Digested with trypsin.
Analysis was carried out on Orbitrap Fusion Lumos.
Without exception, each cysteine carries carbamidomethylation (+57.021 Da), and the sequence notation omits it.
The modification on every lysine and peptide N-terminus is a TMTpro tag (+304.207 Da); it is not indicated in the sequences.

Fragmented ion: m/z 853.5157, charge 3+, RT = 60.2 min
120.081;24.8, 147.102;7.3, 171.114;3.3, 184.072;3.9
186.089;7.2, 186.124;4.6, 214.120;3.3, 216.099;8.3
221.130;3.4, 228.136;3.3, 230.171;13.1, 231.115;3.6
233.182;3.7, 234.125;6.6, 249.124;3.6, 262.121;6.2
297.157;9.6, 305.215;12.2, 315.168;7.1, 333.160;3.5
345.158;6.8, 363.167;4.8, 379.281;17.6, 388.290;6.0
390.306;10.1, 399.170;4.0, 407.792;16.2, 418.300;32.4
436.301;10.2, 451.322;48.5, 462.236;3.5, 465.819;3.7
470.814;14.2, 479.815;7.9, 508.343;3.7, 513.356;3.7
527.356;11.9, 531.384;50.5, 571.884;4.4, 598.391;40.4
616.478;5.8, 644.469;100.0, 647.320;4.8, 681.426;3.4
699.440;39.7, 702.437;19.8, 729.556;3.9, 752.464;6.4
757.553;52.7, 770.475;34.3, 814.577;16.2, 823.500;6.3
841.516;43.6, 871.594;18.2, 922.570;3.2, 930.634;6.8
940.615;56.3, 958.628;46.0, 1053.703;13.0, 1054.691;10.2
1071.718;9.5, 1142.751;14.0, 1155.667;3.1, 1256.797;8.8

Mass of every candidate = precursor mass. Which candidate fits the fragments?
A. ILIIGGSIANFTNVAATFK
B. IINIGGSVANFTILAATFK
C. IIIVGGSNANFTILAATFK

A
Match counts for b and y ions: 16 for A, 7 for B and 8 for C.

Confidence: 0.99
Peak annotations: 120.08: immonium F, 171.11: int. IG, 186.09: int. AN, 186.12: int. NV-CO, 214.12: int. NV, 216.10: int. TN, 221.13: int. FT-CO, 228.14: int. IGG, 231.12: int. FT-H2O, 234.13: int. NF-CO, 249.12: int. FT, 262.12: int. NF, 297.16: int. TNV-H2O, 305.22: whole tag, 315.17: int. TNV, 333.16: int. ANF, 345.16: int. NFT-H2O, 363.17: int. NFT, 390.31: a1, 418.30: b1, 451.32: y1, 462.24: int. FTNV, 531.38: b2, 598.39: y2, 616.48: a3, 644.47: b3, 681.43: y3-H2O, 699.44: y3, 729.56: a4, 752.46: y4-H2O, 757.55: b4, 770.48: y4, 814.58: b5, 823.50: y5-H2O, 841.52: y5, 871.59: b6, 922.57: y6-H2O, 930.63: a7, 940.62: b7-H2O, 958.63: b7, 1053.70: b8-H2O, 1071.72: b8, 1142.75: b9, 1155.67: y8, 1256.80: b10